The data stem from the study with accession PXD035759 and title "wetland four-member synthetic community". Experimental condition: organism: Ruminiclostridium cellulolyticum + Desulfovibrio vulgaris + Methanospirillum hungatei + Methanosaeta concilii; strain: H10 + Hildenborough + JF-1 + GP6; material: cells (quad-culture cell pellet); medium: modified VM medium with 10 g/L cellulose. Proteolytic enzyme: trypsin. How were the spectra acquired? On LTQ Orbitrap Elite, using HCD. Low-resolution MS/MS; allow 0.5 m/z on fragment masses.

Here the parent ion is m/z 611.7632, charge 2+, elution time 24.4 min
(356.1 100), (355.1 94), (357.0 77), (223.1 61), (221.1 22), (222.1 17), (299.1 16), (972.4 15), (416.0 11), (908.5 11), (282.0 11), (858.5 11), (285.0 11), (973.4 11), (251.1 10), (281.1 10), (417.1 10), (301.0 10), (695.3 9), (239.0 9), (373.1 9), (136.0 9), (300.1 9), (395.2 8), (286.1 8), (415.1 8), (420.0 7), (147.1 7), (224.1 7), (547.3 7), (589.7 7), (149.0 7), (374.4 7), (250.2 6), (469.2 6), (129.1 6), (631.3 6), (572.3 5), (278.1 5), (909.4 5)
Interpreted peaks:
ion	m/z
y1-H2O	129.1
Y immonium	136.0
y1	147.1
a2	223.1
b2	251.1
y3	395.2
y5	695.3
y6	858.5
y7	972.4
y7 isotope	973.4
Match: SYNYNWTM(+15.99)K [very high, 99%]
Modifications: oxidation on M8; Molecular formula: C55H75N13O17S; Monoisotopic mass: 1221.5125 Da; Bond coverage: 5 of 8; Source protein: SpoIID/LytB domain protein (Ccel_0527, B8I6L7); Protein positions: 368-376; Species: Ruminiclostridium cellulolyticum; Neutral mass: 1221.512 Da; Residues whose order the peaks leave open: S1-Y2, N5-W6, T7-M8